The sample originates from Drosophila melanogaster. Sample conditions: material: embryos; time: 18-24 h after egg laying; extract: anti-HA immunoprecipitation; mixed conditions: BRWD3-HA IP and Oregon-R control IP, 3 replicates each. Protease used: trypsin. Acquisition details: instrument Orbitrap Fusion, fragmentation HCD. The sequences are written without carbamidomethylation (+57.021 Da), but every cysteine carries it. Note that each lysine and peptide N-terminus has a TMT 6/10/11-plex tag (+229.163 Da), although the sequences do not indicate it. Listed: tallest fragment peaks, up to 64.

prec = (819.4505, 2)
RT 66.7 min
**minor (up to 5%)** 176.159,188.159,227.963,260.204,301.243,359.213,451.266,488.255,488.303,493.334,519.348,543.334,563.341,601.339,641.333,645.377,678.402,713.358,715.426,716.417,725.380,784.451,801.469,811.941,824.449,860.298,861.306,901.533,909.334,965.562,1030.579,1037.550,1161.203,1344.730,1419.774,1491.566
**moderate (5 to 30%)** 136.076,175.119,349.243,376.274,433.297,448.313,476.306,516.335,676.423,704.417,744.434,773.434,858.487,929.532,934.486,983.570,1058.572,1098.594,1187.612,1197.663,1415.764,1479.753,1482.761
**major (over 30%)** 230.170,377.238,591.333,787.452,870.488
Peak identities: b3+ 591.333; whole tag 230.170; prec-CH4SO++ 787.452; y7-CH4SO+ 870.488; b1+ 377.238; b4+ 704.417; y8-CH4SO+ 983.570; a1+ 349.243; b2+ 476.306; y1+ 376.274; y2+ 433.297; y9-CH4SO+ 1098.594; y3-CH4SO+ 516.335; y7+ 934.486; y10-CH4SO+ 1197.663; a2+ 448.313; b8+ 1058.572; y6-CH4SO+ 773.434; a4+ 676.423; b7+ 929.532; b6+ 858.487; y4-CH4SO+ 645.377; b5+ 801.469; a8+ 1030.579; y5-CH4SO+ 716.417; a3+ 563.341; a7+ 901.533
Candidate: FVDLPGAEM(+15.99)GK (almost certain, 99%)
Calculated monoisotopic mass: 1636.8900 Da
Error: -2.2 ppm
Bonds covered: 10 of 10
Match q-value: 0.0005
Organism: Drosophila melanogaster